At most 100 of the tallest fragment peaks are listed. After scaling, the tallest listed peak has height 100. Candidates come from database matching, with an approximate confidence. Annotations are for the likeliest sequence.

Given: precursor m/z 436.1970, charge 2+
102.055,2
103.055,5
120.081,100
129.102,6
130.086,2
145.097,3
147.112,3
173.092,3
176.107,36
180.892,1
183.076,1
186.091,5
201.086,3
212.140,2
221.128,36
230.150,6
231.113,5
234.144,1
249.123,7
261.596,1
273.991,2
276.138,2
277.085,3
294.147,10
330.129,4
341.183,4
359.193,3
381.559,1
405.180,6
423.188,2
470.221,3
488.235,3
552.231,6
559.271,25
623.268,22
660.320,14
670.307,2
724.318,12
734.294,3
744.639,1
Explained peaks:
y(1)+ +K	147.112
y(2)+ +M(+15.99)	294.147
y(3)+ +E	423.188
y(4)+ +E	552.231
y(5)+ +A	623.268
y(6)+ +T	724.318
b(2)+ +FT	249.123
y(1)-H2O+	129.102
y(1)-NH3+	130.086
y(2)-CH4SO+	230.150
y(2)-H2O+	276.138
y(3)-CH4SO+	359.193
y(3)-H2O+	405.180
y(4)-CH4SO+	488.235
y(5)-CH4SO+	559.271
y(6)-CH4SO+	660.320
b(2)-H2O+	231.113
a(2)+	221.128
int. TA-CO	145.097
int. TA	173.092
int. AE-H2O	183.076
int. AE	201.086
int. EM(+15.99)	277.085
int. AEE	330.129
imm. E	102.055
imm. F	120.081
Sequence: FTAEEM(+15.99)K (confidence 99%)
Mods: oxidation on M6 | Formula: C37H58N8O14S | Share of listed intensity explained: 81% | Bonds covered: 6 of 6 | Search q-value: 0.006 | Measured neutral mass: 870.379 Da

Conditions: The sample comes from Danio rerio. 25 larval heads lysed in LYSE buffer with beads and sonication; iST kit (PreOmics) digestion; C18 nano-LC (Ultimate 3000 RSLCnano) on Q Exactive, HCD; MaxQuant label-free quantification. Recorded for this sample: material: larval heads. The proteins were cleaved with trypsin. Note that the instrument was Q Exactive. Fragments with a clear isotope pattern were recalculated as singly charged ions.